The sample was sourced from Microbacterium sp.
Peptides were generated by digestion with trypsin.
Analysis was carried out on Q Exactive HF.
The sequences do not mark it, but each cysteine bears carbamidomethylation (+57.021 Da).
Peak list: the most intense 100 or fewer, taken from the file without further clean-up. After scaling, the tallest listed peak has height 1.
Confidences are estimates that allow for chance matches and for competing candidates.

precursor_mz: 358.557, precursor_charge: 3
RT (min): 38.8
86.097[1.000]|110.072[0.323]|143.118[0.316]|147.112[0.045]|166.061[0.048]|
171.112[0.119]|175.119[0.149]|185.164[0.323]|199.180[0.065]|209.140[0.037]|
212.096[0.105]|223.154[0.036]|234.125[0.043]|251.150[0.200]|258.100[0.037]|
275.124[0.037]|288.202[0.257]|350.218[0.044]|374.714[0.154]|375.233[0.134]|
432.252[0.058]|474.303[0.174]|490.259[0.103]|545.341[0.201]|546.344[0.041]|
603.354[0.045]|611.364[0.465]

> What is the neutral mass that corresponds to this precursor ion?
The neutral mass is 1072.649 Da, from (m/z − 1.00728) × 3.

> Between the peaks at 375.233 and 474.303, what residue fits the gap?
The match is valine (V): gap 99.070, residue mass 99.068.

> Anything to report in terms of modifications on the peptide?
No, there is none to report.

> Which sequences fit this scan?
LVLHHVLSR
Confidence in the match: 99%
Other possibilities: nothing close

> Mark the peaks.
mz,ion
86.097,imm. L/I
110.072,imm. H
175.119,y(1)+
185.164,a(2)+
223.154,int(LH-CO)
251.150,int(LH)
275.124,int(HH)
350.218,b(6)++
374.714,y(6)++
375.233,y(3)+
474.303,y(4)+
611.364,y(5)+

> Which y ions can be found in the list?
y1, y3, y4, y5 and y6.

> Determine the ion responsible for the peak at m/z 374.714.
m/z 374.714 is identified as y(6)++, representing the last 6 residues (HHVLSR), charge 2+.